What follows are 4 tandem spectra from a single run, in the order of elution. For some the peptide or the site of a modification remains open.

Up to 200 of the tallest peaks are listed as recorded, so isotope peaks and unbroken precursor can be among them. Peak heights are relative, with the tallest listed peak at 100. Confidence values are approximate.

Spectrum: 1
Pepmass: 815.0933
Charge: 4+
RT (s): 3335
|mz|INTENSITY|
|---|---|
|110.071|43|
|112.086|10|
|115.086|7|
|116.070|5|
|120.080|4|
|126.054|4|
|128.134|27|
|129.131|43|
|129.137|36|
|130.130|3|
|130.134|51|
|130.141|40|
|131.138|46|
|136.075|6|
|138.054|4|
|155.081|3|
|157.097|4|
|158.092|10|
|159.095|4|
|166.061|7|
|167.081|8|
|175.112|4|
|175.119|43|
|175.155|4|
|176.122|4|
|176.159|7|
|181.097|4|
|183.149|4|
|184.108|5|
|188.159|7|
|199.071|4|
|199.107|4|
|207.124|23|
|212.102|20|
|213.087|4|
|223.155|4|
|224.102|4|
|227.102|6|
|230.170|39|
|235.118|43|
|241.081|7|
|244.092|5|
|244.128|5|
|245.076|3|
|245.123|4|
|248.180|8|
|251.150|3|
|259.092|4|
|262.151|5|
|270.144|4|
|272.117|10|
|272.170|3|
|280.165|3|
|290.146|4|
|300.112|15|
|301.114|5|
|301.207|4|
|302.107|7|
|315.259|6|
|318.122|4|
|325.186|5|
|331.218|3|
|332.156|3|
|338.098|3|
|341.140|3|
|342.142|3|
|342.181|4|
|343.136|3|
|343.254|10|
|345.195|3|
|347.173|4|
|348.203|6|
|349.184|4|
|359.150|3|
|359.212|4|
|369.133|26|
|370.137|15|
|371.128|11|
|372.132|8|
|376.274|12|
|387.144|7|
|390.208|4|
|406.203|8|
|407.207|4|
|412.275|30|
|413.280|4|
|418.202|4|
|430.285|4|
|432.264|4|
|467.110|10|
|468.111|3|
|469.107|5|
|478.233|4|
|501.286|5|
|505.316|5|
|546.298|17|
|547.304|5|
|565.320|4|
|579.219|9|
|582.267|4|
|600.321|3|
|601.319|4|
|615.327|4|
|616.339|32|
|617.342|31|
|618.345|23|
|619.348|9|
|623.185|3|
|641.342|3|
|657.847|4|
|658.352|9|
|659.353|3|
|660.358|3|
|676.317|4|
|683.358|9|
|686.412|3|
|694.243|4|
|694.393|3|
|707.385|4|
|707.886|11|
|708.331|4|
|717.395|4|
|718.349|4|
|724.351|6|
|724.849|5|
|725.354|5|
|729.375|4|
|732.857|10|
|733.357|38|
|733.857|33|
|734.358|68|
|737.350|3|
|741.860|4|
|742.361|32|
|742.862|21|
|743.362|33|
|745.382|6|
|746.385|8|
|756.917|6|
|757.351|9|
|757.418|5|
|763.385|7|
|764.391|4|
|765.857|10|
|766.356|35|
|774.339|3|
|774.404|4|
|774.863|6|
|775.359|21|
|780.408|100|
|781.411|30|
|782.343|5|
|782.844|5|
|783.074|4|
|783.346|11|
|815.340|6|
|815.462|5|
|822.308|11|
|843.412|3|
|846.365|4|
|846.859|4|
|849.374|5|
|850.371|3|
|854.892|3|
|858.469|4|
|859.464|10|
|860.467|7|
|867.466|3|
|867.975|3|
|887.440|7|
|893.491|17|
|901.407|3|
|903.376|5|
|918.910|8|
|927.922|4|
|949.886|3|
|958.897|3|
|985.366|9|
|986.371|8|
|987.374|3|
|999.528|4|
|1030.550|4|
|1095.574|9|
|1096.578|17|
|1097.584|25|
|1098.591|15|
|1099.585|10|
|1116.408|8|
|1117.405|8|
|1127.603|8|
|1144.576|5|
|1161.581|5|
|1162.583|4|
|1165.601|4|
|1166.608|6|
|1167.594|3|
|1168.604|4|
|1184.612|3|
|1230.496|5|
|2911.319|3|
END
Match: [TMT6plex]-LS[Phospho]PERS[Phospho]S[Phospho]DSESNENEPHLPHGVSQR (confidence 0.20); alternatively [TMT6plex]-LS[Phospho]PERSS[Phospho]DS[Phospho]ESNENEPHLPHGVSQR (confidence 0.15); alternatively [TMT6plex]-LS[Phospho]PERS[Phospho]SDS[Phospho]ESNENEPHLPHGVSQR (confidence 0.15); alternatively [TMT6plex]-LS[Phospho]PERSS[Phospho]DSES[Phospho]NENEPHLPHGVSQR (confidence 0.15)
Explained peaks for the leading candidate:
m/z 110.071: immonium H
m/z 112.086: immonium R-NH3
m/z 128.134: reporter ion
m/z 129.131: reporter ion
m/z 129.137: reporter ion
m/z 130.130: reporter ion
m/z 130.134: reporter ion
m/z 130.141: reporter ion
m/z 131.138: reporter ion
m/z 158.092: y1-NH3
m/z 175.119: y1
m/z 176.122: y1 iso1
m/z 230.170: cleaved tag
m/z 244.128: GVS internal
m/z 315.259: a1
m/z 342.181: y6++
m/z 343.254: b1
m/z 348.203: PHL internal
m/z 390.208: y3
m/z 412.275: b2-H3PO4
m/z 413.280: b2-H3PO4 iso1
m/z 546.298: y5
m/z 547.304: y5 iso1
m/z 683.358: y6
m/z 741.860: y13-NH3++
m/z 763.385: y7-NH3
m/z 764.391: y7-NH3 iso1
m/z 780.408: y7
m/z 781.411: y7 iso1
m/z 893.491: y8
m/z 1030.550: y9
m/z 1127.603: y10

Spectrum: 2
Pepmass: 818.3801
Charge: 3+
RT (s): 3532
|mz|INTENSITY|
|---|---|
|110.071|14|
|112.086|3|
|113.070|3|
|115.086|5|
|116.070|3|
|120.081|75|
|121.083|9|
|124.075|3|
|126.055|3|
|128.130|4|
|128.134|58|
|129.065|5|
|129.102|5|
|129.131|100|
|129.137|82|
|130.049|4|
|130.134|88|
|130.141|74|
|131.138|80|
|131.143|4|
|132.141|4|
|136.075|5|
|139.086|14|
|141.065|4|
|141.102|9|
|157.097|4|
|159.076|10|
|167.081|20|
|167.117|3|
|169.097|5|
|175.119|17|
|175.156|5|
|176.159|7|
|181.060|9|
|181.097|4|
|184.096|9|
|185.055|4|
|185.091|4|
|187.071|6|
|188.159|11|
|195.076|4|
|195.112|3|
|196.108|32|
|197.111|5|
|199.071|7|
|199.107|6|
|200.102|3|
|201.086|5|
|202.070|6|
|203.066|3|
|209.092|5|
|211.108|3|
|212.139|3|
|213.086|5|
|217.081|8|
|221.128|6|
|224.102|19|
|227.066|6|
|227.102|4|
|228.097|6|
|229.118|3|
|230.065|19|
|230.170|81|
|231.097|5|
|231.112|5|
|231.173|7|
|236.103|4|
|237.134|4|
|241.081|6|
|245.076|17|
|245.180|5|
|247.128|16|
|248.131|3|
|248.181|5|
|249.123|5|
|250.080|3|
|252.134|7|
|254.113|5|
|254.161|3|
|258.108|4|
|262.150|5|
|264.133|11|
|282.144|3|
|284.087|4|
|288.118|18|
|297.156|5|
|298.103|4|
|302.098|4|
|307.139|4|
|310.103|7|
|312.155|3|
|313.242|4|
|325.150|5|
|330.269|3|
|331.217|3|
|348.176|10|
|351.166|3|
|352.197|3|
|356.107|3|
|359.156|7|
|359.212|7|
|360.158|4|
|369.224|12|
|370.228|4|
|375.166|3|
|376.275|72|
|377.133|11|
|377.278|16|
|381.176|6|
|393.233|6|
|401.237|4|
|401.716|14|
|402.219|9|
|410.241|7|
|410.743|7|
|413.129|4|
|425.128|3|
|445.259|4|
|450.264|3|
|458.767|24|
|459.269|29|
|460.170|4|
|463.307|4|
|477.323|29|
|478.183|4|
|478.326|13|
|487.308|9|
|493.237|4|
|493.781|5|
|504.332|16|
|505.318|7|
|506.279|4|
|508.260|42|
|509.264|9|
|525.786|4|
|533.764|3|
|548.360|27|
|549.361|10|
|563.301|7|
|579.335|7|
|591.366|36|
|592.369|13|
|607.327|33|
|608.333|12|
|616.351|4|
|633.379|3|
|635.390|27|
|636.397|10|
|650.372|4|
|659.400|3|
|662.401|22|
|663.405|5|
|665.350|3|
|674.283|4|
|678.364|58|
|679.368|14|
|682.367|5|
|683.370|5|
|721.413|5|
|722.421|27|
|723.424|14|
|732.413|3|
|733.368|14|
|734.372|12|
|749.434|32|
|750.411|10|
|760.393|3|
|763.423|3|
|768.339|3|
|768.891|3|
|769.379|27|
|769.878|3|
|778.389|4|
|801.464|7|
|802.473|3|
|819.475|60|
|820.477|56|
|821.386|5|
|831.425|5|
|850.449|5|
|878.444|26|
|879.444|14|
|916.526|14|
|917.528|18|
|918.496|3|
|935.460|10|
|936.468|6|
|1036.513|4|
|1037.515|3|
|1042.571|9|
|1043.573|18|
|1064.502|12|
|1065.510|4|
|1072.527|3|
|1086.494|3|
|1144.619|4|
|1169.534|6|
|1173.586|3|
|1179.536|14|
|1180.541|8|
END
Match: [TMT6plex]-YDVAAEGEDEES[Phospho]VSASQK[TMT6plex] as its M+1 isotope (confidence 0.98)
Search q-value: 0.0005 | Protein's organism: Homo sapiens
Explained peaks:
m/z 128.130: reporter ion
m/z 128.134: reporter ion
m/z 129.131: reporter ion
m/z 129.137: reporter ion
m/z 130.134: reporter ion
m/z 130.141: reporter ion
m/z 131.138: reporter ion
m/z 131.143: reporter ion
m/z 132.141: reporter ion iso1
m/z 136.075: immonium Y
m/z 230.170: cleaved tag
m/z 231.173: cleaved tag iso1
m/z 258.108: AEG internal
m/z 284.087: GED-H2O internal
m/z 302.098: GED internal
m/z 376.275: y1
m/z 377.278: y1 iso1
m/z 393.233: b1
m/z 459.269: y7-H3PO4++
m/z 487.308: y2-NH3
m/z 504.332: y2
m/z 508.260: b2
m/z 509.264: b2 iso1
m/z 579.335: a3
m/z 591.366: y3
m/z 592.369: y3 iso1
m/z 607.327: b3
m/z 608.333: b3 iso1
m/z 650.372: a4
m/z 662.401: y4
m/z 663.405: y4 iso1
m/z 678.364: b4
m/z 679.368: b4 iso1
m/z 732.413: y5-NH3
m/z 749.434: y5
m/z 850.449: a6
m/z 878.444: b6
m/z 879.444: b6 iso1
m/z 917.528: y7-H3PO4
m/z 935.460: b7
m/z 936.468: b7 iso1
m/z 1036.513: a8
m/z 1037.515: a8 iso1
m/z 1064.502: b8
m/z 1065.510: b8 iso1
m/z 1179.536: b9
m/z 1180.541: b9 iso1

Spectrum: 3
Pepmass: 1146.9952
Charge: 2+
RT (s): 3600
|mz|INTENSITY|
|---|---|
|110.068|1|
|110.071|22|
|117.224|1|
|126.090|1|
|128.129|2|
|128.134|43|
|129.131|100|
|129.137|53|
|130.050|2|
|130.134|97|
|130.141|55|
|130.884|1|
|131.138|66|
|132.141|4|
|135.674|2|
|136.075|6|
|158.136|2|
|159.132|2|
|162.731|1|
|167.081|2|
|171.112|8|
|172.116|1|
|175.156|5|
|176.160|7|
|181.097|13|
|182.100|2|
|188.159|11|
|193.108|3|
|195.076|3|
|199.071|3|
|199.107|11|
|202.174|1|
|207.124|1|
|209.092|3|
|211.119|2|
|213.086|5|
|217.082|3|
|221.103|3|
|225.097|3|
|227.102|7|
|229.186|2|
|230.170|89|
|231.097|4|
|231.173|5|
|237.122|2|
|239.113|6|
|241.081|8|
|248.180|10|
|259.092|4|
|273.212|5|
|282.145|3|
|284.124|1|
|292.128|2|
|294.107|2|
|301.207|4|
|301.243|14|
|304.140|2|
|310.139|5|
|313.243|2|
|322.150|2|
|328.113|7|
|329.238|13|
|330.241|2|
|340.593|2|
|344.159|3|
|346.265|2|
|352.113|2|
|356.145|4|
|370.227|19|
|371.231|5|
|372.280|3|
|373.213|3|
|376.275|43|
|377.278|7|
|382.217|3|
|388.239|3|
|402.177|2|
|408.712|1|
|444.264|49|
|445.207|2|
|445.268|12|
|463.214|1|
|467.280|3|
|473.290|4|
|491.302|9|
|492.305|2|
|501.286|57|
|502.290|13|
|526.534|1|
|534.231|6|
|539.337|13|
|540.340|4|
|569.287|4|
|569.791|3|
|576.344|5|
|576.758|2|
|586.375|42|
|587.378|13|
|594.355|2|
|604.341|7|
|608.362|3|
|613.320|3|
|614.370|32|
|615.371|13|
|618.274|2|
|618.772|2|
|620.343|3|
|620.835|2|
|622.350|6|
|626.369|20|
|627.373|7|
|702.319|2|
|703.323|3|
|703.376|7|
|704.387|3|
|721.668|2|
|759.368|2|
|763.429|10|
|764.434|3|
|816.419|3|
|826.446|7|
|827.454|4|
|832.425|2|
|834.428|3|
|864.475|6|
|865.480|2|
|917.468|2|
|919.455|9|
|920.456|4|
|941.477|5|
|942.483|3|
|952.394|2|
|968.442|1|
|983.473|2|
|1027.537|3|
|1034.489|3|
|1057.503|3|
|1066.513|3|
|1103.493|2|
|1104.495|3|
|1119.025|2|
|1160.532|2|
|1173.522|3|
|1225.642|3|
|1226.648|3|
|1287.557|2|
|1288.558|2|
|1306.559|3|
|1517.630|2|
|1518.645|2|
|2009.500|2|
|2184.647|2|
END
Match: [TMT6plex]-VDGIPN[Deamidated]DSS[Phospho]DSEM[Oxidation]EDK[TMT6plex] (confidence 0.80)
Explained peaks:
m/z 128.129: reporter ion
m/z 128.134: reporter ion
m/z 129.131: reporter ion
m/z 129.137: reporter ion
m/z 130.134: reporter ion
m/z 130.141: reporter ion
m/z 131.138: reporter ion
m/z 132.141: reporter ion iso1
m/z 230.170: cleaved tag
m/z 231.173: cleaved tag iso1
m/z 301.243: a1
m/z 328.113: PN[Deamidated]D internal
m/z 329.238: b1
m/z 330.241: b1 iso1
m/z 376.275: y1
m/z 377.278: y1 iso1
m/z 444.264: b2
m/z 445.268: b2 iso1
m/z 473.290: a3
m/z 491.302: y2
m/z 492.305: y2 iso1
m/z 501.286: b3
m/z 502.290: b3 iso1
m/z 586.375: a4
m/z 587.378: a4 iso1
m/z 614.370: b4
m/z 615.371: b4 iso1
m/z 620.343: y3
m/z 703.376: y4-CH4SO
m/z 826.446: b6
m/z 827.454: b6 iso1
m/z 832.425: y5-CH4SO
m/z 919.455: y6-CH4SO
m/z 920.456: y6-CH4SO iso1
m/z 941.477: b7
m/z 942.483: b7 iso1

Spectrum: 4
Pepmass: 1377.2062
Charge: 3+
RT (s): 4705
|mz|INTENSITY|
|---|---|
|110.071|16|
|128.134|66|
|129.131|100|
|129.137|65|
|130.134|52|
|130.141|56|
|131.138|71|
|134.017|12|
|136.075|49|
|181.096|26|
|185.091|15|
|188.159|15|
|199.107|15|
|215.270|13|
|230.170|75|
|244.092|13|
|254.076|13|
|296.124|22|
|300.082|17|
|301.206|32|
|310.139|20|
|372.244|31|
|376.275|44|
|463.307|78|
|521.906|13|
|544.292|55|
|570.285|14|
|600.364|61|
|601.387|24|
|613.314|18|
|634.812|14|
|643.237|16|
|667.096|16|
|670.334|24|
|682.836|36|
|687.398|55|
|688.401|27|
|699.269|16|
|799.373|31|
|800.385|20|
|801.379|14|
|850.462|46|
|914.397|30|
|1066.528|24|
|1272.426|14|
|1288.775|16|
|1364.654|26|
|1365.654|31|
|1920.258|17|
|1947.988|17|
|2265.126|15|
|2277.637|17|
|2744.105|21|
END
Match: [TMT6plex]-AAGDS[Phospho]GEDSDDS[Phospho]DYENLIDPT[Phospho]EPSNSEYSHSK[TMT6plex] (confidence 0.25); alternatively [TMT6plex]-AAGDS[Phospho]GEDS[Phospho]DDSDYENLIDPT[Phospho]EPSNSEYSHSK[TMT6plex] (confidence 0.20); alternatively [TMT6plex]-AAGDS[Phospho]GEDS[Phospho]DDS[Phospho]DYENLIDPTEPSNSEYSHSK[TMT6plex] (confidence 0.15); alternatively [TMT6plex]-AAGDS[Phospho]GEDSDDSDY[Phospho]ENLIDPT[Phospho]EPSNSEYSHSK[TMT6plex] (confidence 0.10)
Explained peaks for the leading candidate:
m/z 110.071: immonium H
m/z 128.134: reporter ion
m/z 129.131: reporter ion
m/z 129.137: reporter ion
m/z 130.134: reporter ion
m/z 130.141: reporter ion
m/z 131.138: reporter ion
m/z 136.075: immonium Y
m/z 185.091: PS internal
m/z 230.170: cleaved tag
m/z 244.092: EN internal
m/z 301.206: b1
m/z 372.244: b2
m/z 376.275: y1
m/z 463.307: y2
m/z 544.292: b4
m/z 600.364: y3
m/z 613.314: b5-H3PO4
m/z 670.334: b6-H3PO4
m/z 682.836: y10++
m/z 687.398: y4
m/z 688.401: y4 iso1
m/z 799.373: b7-H3PO4
m/z 850.462: y5
m/z 914.397: b8-H3PO4
m/z 1066.528: y7
m/z 1364.654: y10
m/z 1365.654: y10 iso1

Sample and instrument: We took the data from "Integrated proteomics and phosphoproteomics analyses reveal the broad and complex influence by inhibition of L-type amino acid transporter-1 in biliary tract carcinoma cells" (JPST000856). The specimen is from Homo sapiens. Sample details: strain: KKU-100; material: biliary tract cancer cells; extract: IMAC phosphopeptide enrichment. The digest was prepared with trypsin. Data acquired on Q Exactive.